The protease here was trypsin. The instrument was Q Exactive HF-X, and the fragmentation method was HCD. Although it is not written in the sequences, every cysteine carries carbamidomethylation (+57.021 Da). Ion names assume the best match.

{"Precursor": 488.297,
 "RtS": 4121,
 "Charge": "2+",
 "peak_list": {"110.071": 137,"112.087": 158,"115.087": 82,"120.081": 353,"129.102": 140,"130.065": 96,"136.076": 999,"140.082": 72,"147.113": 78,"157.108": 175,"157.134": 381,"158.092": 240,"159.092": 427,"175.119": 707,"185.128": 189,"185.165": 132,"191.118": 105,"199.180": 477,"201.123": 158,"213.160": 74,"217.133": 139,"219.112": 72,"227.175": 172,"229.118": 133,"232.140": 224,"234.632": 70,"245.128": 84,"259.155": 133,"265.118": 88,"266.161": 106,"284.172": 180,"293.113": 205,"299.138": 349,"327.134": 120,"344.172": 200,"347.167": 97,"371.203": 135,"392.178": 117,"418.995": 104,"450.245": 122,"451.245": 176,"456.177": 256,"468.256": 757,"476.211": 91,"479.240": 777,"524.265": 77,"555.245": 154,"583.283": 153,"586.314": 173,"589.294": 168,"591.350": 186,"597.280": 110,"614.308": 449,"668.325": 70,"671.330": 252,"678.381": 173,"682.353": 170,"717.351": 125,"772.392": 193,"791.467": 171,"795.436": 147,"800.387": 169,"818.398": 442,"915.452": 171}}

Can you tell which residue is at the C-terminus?
Lysine (K).

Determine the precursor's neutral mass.
974.579 Da, where the mass equals 2 times (m/z − 1.00728).

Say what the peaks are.
147.113 -> y1 +K, 591.350 -> y5, 678.381 -> y6 +S, 791.467 -> y7 +L, 185.128 -> b2 +AL, 129.102 -> y1-H2O, 201.123 -> y2-NH3, 157.134 -> a2, 136.076 -> imm(Y)

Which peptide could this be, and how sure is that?
ALLSPLYAK (almost certain, 98%)